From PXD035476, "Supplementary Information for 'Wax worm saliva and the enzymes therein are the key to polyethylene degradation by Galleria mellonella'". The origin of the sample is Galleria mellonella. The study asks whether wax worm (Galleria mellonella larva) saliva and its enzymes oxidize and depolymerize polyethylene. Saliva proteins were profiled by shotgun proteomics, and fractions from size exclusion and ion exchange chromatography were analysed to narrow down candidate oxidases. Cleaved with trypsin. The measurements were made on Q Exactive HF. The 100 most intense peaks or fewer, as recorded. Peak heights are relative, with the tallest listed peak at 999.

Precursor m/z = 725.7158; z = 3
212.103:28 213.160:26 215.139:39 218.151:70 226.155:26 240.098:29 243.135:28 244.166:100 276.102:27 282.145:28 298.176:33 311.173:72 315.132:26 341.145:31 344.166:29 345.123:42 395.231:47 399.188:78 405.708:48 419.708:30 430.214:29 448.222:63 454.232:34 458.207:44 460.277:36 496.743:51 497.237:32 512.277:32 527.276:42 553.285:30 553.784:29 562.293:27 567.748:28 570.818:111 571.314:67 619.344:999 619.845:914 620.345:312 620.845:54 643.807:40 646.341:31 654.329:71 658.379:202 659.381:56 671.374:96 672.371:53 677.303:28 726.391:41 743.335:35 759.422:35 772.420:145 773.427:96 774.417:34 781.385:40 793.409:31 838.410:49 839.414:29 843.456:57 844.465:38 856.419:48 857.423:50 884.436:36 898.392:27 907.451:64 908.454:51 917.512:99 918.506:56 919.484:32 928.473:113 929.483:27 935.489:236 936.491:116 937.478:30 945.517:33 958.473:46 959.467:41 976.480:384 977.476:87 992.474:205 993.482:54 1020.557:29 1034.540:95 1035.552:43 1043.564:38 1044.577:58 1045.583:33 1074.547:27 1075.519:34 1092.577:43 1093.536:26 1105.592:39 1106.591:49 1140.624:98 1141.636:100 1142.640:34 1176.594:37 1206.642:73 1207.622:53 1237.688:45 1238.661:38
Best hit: (cam)-EQGKNELITAVYNPTAEIK
Confidence in the match: weak, 50%
Not ruled out: EQGK(cam)NELITAVYNPTAEIK - very weak, 15%; EQGKNE(cam)LITAVYNPTAEIK - very weak, 5%
Fragment annotation for the first candidate:
mz,ion
315.132,b2+
419.708,b7-H2O++
460.277,y4+
562.293,b10-H2O++
658.379,y6+
659.381,y6+ iso1
743.335,b6+
772.420,y7+
773.427,y7+ iso1
838.410,b7-H2O+
839.414,b7-H2O+ iso1
856.419,b7+
857.423,b7+ iso1
935.489,y8+
936.491,y8+ iso1
958.473,b17++
1105.592,y10+
1106.591,y10+ iso1
1206.642,y11+